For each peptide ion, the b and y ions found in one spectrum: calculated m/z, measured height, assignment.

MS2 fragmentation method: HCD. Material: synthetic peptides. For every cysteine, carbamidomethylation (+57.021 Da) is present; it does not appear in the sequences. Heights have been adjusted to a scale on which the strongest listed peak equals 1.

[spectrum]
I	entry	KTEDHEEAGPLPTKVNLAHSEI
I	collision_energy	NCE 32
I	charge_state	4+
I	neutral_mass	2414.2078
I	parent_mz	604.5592
m=132.102 h=0.17 [y1]
m=230.150 h=0.08 [b2]
m=261.145 h=0.02 [y2]
m=306.143 h=0.12 [b5^2]
m=348.177 h=0.04 [y3]
m=359.193 h=0.03 [b3]
m=370.664 h=0.19 [b6^2]
m=435.185 h=0.29 [b7^2]
m=441.254 h=0.01 [y12^3]
m=470.704 h=0.14 [b8^2]
m=473.605 h=0.04 [y13^3]
m=474.219 h=0.07 [b4]
m=485.235 h=0.24 [y4]
m=499.215 h=0.42 [b9^2]
m=505.785 h=0.08 [y9^2]
m=544.946 h=0.03 [b15^3]
m=547.741 h=0.36 [b10^2]
m=556.273 h=0.14 [y5]
m=604.835 h=1.00 [y11^2]
m=611.278 h=0.15 [b5]
m=620.655 h=0.02 [b17^3]
m=648.006 h=0.02 [y18^3]
m=661.377 h=0.06 [y12^2]
m=669.357 h=0.07 [y6]
m=686.348 h=0.02 [y19^3]
m=703.333 h=0.05 [b13^2]
m=709.904 h=0.05 [y13^2]
m=719.031 h=0.02 [b20^3]
m=738.414 h=0.10 [y14^2]
m=740.321 h=0.05 [b6]
m=763.045 h=0.17 [y21^3]
m=767.381 h=0.02 [b14^2]
m=773.933 h=0.06 [y15^2]
m=783.400 h=0.15 [y7]
m=816.915 h=0.03 [b15^2]
m=838.454 h=0.05 [y16^2]
m=882.468 h=0.13 [y8]
m=902.976 h=0.04 [y17^2]
m=940.401 h=0.04 [b8]
m=965.997 h=0.05 [b18^2]
m=997.422 h=0.09 [b9]
m=1010.563 h=0.04 [y9]
m=1111.611 h=0.03 [y10]
m=1207.559 h=0.07 [b11]
m=1208.663 h=0.08 [y11]

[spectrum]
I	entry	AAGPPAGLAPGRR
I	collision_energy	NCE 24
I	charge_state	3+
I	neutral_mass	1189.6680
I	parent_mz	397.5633
m=143.081 h=0.12 [b2]
m=175.119 h=0.03 [y1]
m=200.103 h=0.03 [b3]
m=243.151 h=0.01 [y4^2]
m=278.669 h=0.01 [y5^2]
m=297.156 h=0.01 [b4]
m=335.211 h=0.01 [y6^2]
m=363.722 h=0.03 [y7^2]
m=388.242 h=0.01 [y3]
m=399.241 h=0.05 [y8^2]
m=447.767 h=0.69 [y9^2]
m=465.246 h=0.01 [b6]
m=485.294 h=0.02 [y4]
m=496.293 h=0.19 [y10^2]
m=522.267 h=0.01 [b7]
m=524.804 h=1.00 [y11^2]
m=556.331 h=0.01 [y5]
m=560.323 h=0.19 [y12^2]
m=669.415 h=0.01 [y6]
m=726.437 h=0.01 [y7]
m=797.474 h=0.01 [y8]
m=894.527 h=0.02 [y9]

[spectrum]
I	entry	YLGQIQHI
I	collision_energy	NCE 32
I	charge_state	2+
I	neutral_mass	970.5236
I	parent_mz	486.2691
m=132.102 h=0.22 [y1]
m=269.161 h=0.84 [y2]
m=277.155 h=0.28 [b2]
m=397.219 h=0.24 [y3]
m=510.303 h=0.21 [y4]
m=638.362 h=0.04 [y5]
m=695.383 h=1.00 [y6]
m=808.468 h=0.24 [y7]

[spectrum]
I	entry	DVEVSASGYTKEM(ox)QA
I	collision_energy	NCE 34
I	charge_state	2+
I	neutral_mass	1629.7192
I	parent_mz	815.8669
m=215.103 h=0.81 [b2]
m=218.114 h=0.08 [y2]
m=344.145 h=1.00 [b3]
m=365.149 h=0.08 [y3]
m=443.214 h=0.16 [b4]
m=494.192 h=0.02 [y4]
m=530.246 h=0.04 [b5]
m=601.283 h=0.02 [b6]
m=622.286 h=0.18 [y5]
m=644.298 h=0.02 [y12^2]
m=723.334 h=0.18 [y6]
m=745.336 h=0.02 [b8]
m=886.398 h=0.07 [y7]
m=908.400 h=0.02 [b9]
m=943.419 h=0.13 [y8]
m=1030.451 h=0.16 [y9]
m=1101.488 h=0.07 [y10]
m=1188.520 h=0.16 [y11]
m=1287.589 h=0.02 [y12]

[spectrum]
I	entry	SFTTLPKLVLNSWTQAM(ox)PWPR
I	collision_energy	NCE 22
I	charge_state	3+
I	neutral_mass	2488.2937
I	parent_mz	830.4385
m=175.119 h=0.11 [y1]
m=235.108 h=0.16 [b2]
m=272.172 h=0.51 [y2]
m=336.155 h=0.06 [b3]
m=451.221 h=0.08 [y7^2]
m=501.745 h=0.22 [y8^2]
m=550.287 h=0.14 [b5]
m=555.304 h=1.00 [y4]
m=594.785 h=0.14 [y9^2]
m=651.377 h=0.20 [b12^2]
m=695.322 h=0.08 [y11^2]
m=702.339 h=0.40 [y5]
m=773.376 h=0.43 [y6]
m=794.940 h=0.20 [b14^2]
m=801.398 h=0.07 [y13^2]
m=894.488 h=0.36 [b16^2]
m=901.435 h=0.49 [y7]
m=968.006 h=0.17 [b17^2]
m=970.514 h=0.32 [y16^2]
m=987.587 h=0.10 [b9]
m=1002.483 h=0.69 [y8]
m=1100.671 h=0.09 [b10]
m=1109.572 h=0.07 [b19^2]
m=1128.104 h=0.17 [y19^2]
m=1188.562 h=0.09 [y9]
m=1214.714 h=0.08 [b11]
m=1301.746 h=0.21 [b12]
m=1487.826 h=0.12 [b13]

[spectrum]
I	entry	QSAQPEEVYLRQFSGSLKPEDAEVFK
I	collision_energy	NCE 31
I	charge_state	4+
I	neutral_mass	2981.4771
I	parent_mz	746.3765
m=147.113 h=0.14 [y1]
m=197.128 h=0.01 [y3^2]
m=216.098 h=0.17 [b2]
m=287.135 h=0.38 [b3]
m=294.181 h=0.18 [y2]
m=393.250 h=0.08 [y3]
m=415.194 h=0.07 [b4]
m=467.729 h=0.26 [y8^2]
m=531.777 h=0.07 [y9^2]
m=588.319 h=0.01 [y10^2]
m=593.329 h=0.09 [y5]
m=651.014 h=0.02 [y17^3]
m=660.346 h=0.02 [y12^2]
m=703.862 h=0.01 [y13^2]
m=705.369 h=0.07 [y18^3]
m=708.356 h=0.03 [y6]
m=738.392 h=0.09 [y19^3]
m=777.396 h=0.02 [y14^2]
m=781.406 h=0.08 [y20^3]
m=824.420 h=0.05 [y21^3]
m=837.399 h=0.04 [y7]
m=841.425 h=0.02 [y15^2]
m=856.771 h=1.00 [y22^3]
m=899.457 h=0.03 [y23^3]
m=919.476 h=0.02 [y16^2]
m=923.136 h=0.04 [y24^3]
m=934.452 h=0.54 [y8]
m=946.131 h=0.02 [b25^3]
m=952.147 h=0.04 [y25^3]
m=1057.549 h=0.03 [y18^2]
m=1062.547 h=0.04 [y9]
m=1138.071 h=0.05 [b20^2]
m=1171.605 h=0.02 [y20^2]
m=1284.653 h=0.10 [y22^2]